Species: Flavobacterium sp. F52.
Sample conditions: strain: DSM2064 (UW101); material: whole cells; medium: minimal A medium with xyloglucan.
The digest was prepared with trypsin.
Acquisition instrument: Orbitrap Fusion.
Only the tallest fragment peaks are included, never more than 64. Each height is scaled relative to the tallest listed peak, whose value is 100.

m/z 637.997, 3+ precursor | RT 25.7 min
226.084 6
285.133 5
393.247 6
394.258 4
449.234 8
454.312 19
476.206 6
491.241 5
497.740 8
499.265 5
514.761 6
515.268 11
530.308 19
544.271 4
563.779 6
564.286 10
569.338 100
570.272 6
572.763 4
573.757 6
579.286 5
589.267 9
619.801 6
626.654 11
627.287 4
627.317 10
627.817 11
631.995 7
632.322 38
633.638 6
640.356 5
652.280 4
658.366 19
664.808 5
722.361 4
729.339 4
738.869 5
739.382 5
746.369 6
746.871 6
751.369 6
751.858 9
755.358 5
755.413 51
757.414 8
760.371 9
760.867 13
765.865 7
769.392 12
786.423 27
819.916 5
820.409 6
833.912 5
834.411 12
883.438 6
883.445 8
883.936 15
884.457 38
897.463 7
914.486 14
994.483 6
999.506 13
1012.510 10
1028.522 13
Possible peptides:
  RILADWENQQQHFVK - 99%
Modifications: none
Calculated mass: 1910.9751 Da
Order taken from the database: R1-A4
Annotated peaks:
- int(HF), 285.133
- y3, 393.247
- y7-NH3^2, 449.234
- b4, 454.312
- b8-NH3^2, 491.241
- y8^2, 514.761
- y4, 530.308
- b9^2, 563.779
- b5, 569.338
- y9^2, 579.286
- b10^2, 627.817
- prec-H2O^3, 631.995
- prec-NH3^3, 632.322
- y5, 658.366
- b12-H2O^2, 751.369
- b12-NH3^2, 751.858
- b6, 755.413
- b12^2, 760.371
- b12^2 M+1, 760.867
- y6-NH3, 769.392
- y6, 786.423
- b13^2, 833.912
- b14^2, 883.445
- b7, 884.457
- y7-NH3, 897.463
- y7, 914.486
- y8, 1028.522